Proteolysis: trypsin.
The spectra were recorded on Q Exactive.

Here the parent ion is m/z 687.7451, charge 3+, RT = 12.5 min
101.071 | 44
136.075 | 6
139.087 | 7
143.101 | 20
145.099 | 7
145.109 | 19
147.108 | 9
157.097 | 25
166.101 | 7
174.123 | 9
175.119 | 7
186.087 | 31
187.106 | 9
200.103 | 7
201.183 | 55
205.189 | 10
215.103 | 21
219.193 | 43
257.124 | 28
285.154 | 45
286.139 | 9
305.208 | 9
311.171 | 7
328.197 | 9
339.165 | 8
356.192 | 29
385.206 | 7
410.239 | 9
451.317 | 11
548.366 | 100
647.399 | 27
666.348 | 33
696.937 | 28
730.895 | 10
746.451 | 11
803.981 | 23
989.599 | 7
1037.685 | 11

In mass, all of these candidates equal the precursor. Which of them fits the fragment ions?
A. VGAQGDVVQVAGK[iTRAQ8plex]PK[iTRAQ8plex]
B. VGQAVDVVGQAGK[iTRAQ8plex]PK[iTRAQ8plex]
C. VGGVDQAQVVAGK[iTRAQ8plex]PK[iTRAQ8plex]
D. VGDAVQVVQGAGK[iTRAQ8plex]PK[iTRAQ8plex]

Candidate B. Count the b and y ions that match: 5 for A, 9 for B, 4 for C and 6 for D.

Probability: 0.99
Marked peaks:
101.071 Imm-Q
139.087 b2-H2O
157.097 b2
186.087 internal GQ
187.106 internal VD-CO
200.103 internal QA
215.103 internal VD
257.124 internal GQA
285.154 b3
286.139 internal AVD
305.208 tag ion
328.197 a4
339.165 b4-NH3
356.192 b4
385.206 internal AVDV
451.317 y1
548.366 y2
647.399 y7(2+)
696.937 y8(2+)
803.981 y10(2+)
1037.685 y4